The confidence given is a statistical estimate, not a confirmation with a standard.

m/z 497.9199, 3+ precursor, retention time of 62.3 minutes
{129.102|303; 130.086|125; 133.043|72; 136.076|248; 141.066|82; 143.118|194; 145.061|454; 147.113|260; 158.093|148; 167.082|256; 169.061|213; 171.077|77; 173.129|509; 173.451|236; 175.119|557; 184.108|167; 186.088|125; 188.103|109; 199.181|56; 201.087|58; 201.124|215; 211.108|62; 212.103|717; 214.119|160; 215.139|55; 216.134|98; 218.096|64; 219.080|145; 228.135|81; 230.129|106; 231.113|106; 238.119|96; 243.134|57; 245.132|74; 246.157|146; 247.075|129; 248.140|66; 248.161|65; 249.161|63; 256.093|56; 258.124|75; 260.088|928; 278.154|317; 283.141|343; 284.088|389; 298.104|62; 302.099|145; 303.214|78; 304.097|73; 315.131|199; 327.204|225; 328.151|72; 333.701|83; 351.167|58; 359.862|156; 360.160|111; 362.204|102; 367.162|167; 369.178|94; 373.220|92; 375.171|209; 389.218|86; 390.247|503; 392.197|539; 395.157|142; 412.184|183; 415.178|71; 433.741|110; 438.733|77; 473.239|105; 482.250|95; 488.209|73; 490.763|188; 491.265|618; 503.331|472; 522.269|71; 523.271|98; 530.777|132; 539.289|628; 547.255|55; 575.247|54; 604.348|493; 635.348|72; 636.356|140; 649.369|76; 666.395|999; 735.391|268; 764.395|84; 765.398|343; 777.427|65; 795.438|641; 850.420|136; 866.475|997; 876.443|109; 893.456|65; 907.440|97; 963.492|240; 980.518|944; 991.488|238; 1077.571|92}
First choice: EGDLPNAEYLSKR (confident)
Formula: C64H102N18O23; Error: +0.9 ppm; Matched intensity: 42%; Protein match: DegT/DnrJ/EryC1/StrS aminotransferase family protein (degT, D5RFH1); Precursor neutral mass: 1490.738 Da; Stretches of unproven order: E1-D3
Explained peaks:
ion	m/z
immonium Y	136.076
y1-17	158.093
b2-18	169.061
y1	175.119
int PNA	283.141
b3-18	284.088
b3	302.099
y2	303.214
int NAE	315.131
y5^2	333.701
y3-17	373.220
y6-18^2	389.218
y3	390.247
int PNAE	412.184
y7^2	433.741
y8-17^2	482.250
y8^2	490.763
y4	503.331
y9-17^2	530.777
y9^2	539.289
int PNAEY	575.247
y5-17	649.369
y5	666.395
y6-18	777.427
y6	795.438
y7	866.475
y8-17	963.492
y8	980.518
y9	1077.571
Likely also present: SGDMLVNMK/2 at m/z 497.74, with b2 145.061, y1 147.113, b3 260.088, y2 278.154, y3 392.197, y4 491.265, y5 604.348, y6 735.391, y7 850.420, y8 907.440

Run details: Sample species: Fusobacterium nucleatum subsp. nucleatum ATCC 23726. Enzyme: trypsin. Peptides were fragmented with HCD and the spectra were recorded on Orbitrap Fusion.